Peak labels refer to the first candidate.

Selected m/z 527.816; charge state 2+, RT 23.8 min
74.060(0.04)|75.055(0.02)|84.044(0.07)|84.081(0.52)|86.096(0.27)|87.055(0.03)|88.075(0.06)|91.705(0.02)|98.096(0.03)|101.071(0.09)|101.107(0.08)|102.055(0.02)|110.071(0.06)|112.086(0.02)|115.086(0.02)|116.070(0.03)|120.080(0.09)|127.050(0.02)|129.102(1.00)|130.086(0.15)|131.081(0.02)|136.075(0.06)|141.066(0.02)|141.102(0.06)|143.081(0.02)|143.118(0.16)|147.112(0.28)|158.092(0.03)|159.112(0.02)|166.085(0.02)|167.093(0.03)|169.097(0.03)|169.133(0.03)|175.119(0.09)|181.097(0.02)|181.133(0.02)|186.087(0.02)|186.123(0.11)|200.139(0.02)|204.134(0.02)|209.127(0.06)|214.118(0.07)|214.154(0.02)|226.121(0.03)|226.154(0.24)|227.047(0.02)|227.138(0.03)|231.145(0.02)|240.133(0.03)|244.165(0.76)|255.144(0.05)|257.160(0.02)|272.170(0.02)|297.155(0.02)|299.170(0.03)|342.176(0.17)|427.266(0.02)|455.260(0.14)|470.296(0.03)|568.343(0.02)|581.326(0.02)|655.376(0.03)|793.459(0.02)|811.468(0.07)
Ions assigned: 147.112 is y1, 244.165 is y2, 214.118 is b2, 342.176 is b3, 455.260 is b4, 568.343 is b5, 811.468 is b7, 130.086 is y1-NH3, 226.154 is y2-H2O, 227.138 is y2-NH3, 793.459 is b7-H2O, 129.102 is a1, 186.123 is a2, 427.266 is a4, 158.092 is int(GQ-CO), 186.087 is int(GQ), 299.170 is int(GQL), 470.296 is int(LLKD), 84.044 is imm(Q-NH3), 84.081 is imm(K-NH3), 86.096 is imm(L/I), 101.071 is imm(Q), 101.107 is imm(K)
Peptide candidates:
- [Carbamidomethyl]-VGQLLKDPK - 75%
Measured neutral mass: 1053.617 Da

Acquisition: Conditions of this sample: genotype: wild type. Proteins were cut into peptides with trypsin. Method used for fragmentation: HCD.